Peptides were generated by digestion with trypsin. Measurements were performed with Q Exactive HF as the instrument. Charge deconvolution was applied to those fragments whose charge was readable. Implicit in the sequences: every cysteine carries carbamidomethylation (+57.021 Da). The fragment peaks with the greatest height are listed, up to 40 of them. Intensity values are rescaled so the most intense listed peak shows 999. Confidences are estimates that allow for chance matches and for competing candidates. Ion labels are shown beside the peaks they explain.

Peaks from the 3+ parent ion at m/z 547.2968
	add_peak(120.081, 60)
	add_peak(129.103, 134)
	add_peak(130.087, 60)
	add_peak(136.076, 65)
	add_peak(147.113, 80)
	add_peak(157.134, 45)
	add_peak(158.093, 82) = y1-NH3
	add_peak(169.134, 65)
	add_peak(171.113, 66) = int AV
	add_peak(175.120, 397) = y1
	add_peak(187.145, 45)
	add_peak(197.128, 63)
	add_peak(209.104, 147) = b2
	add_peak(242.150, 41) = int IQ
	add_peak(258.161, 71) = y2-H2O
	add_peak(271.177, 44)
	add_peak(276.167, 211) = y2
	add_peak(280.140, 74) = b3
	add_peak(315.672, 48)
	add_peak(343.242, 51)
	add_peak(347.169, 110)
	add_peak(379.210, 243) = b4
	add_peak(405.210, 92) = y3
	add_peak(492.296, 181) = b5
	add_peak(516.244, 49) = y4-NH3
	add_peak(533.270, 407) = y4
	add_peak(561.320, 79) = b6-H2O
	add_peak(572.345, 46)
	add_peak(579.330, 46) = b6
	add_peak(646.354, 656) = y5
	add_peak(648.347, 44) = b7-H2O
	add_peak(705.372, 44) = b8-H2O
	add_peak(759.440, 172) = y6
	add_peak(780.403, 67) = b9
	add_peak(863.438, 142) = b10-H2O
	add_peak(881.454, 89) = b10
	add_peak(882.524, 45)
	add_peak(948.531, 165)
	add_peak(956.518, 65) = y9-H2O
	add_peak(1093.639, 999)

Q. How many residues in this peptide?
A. Its length is 16 residues.

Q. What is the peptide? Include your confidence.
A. {"HAAVLSSGGTIIQETR": "confident"}

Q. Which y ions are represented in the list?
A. y1, y2, y3, y4, y5 and y6.

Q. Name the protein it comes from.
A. Aspartyl/glutamyl-tRNA(Asn/Gln) amidotransferase subunit B (gatB, A0ABY3YYM5), residues 258 to 273.

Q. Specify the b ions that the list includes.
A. b2, b3, b4, b5, b6, b9 and b10.